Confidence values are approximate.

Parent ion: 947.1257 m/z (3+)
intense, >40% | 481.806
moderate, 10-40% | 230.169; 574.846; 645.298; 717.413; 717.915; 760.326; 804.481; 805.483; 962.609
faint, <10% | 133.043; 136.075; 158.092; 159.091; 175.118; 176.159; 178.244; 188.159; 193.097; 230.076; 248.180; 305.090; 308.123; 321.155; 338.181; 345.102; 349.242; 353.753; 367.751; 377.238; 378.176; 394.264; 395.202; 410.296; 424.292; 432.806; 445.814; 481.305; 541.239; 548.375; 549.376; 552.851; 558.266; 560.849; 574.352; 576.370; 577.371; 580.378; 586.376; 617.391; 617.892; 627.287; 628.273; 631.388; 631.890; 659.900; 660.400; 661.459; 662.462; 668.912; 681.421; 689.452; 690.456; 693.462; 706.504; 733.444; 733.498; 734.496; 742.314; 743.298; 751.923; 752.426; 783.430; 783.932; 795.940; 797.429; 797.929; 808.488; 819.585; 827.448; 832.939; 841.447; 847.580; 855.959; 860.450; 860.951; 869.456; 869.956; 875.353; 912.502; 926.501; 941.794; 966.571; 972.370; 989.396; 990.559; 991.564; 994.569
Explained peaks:
y1 +R	175.118
y2 +Y	338.181
y3 +G	395.202
y4 +Y	558.266
y5 +S	645.298
y6 +D	760.326
y7 +D	875.353
y8 +N	989.396
b1 +[TMT6plex]-F	377.238
b2 +K[TMT6plex]	734.496
b2^2+	367.751
b3 +L	847.580
b3^2+	424.292
b4 +D	962.609
b4^2+	481.806
b5^2+ +W	574.846
b6^2+ +L	631.388
b7^2+ +G	659.900
b8^2+ +N[Deamidated]	717.413
b9^2+ +C[Carbamidomethyl]	797.429
b11^2+ +SG	869.456
y1-NH3	158.092
y2-NH3	321.155
y3-NH3	378.176
y4-NH3	541.239
y5-H2O	627.287
y5-NH3	628.273
y6-H2O	742.314
y6-NH3	743.298
y8-NH3	972.370
b11-H2O^2+	860.450
a1	349.242
a2	706.504
a3	819.585
internal ND	230.076
internal C[Carbamidomethyl]SG	305.090
internal SYG	308.123
internal NDD	345.102
internal K[TMT6plex]LD	586.376
imm. C(cam)	133.043
imm. Y	136.075
imm. W	159.091
intact tag	230.169
b6^2+ isotope	631.890
b7^2+ isotope	660.400
b8^2+ isotope	717.915
b9^2+ isotope	797.929
b11-H2O^2+ isotope	860.951
b11^2+ isotope	869.956
Likeliest peptide: [TMT6plex]-FK[TMT6plex]LDWLGN[Deamidated]C[Carbamidomethyl]SGLNDDSYGYR
Reliability: 95%
Modifications: a TMT 6/10/11-plex tag on the N-terminus, a TMT 6/10/11-plex tag on K2, deamidation on N8 and carbamidomethylation on C9; Molecular formula: C121[13C]8H189N29[15N]2O39S; Backbone bonds with an ion: 18 of 19; Measured neutral mass: 2838.355 Da; Order not shown by the fragments: S10-G11

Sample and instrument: Proteolysis was carried out with trypsin. Measured on Orbitrap Fusion Lumos (HCD).